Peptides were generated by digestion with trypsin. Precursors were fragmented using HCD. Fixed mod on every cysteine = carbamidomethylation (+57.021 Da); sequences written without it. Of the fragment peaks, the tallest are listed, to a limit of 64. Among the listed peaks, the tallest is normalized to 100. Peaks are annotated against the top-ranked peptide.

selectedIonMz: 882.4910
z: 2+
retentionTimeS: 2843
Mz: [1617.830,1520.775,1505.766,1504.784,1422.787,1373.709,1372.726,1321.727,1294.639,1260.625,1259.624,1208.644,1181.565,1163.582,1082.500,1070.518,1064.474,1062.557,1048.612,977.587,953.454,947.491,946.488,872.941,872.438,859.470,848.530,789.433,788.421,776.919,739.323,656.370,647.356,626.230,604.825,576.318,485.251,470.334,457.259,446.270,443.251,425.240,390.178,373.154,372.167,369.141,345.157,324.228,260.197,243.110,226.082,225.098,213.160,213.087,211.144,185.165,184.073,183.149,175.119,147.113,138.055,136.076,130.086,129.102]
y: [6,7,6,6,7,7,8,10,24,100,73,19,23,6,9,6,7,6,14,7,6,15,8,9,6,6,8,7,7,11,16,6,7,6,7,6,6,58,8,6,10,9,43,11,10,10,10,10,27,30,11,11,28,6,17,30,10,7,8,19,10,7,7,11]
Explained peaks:
y1-H2O: 129.102
y1-NH3: 130.086
y1: 147.113
a2: 185.165
b2: 213.160
y2: 260.197
internal-IPL: 324.228
internal-LCA: 345.157
b4-H2O: 425.240
b4: 443.251
y4: 470.334
y10²⁺: 604.825
y7: 848.530
y8: 977.587
y9: 1048.612
b10: 1181.565
y10: 1208.644
b11: 1294.639
y11: 1321.727
y12: 1422.787
b13: 1504.784
Potential peptides:
#1 LVETLCAEHQIPLIK (0.99)
Precursor error: +1.3 ppm
Intensity explained: 38%
Cleavages seen: 11 of 14
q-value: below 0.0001
Observed mass: 1762.967 Da
Residues whose order the peaks leave open: L1-V2, H9-Q10, P12-L13
Probable co-eluting peptide: QNFLPSESAGGVELSAR, charge 2, m/z 881.44; its peaks: y1 175.119, b2 243.110, b3 390.178, y4 446.270, y8 788.421, y13 1259.624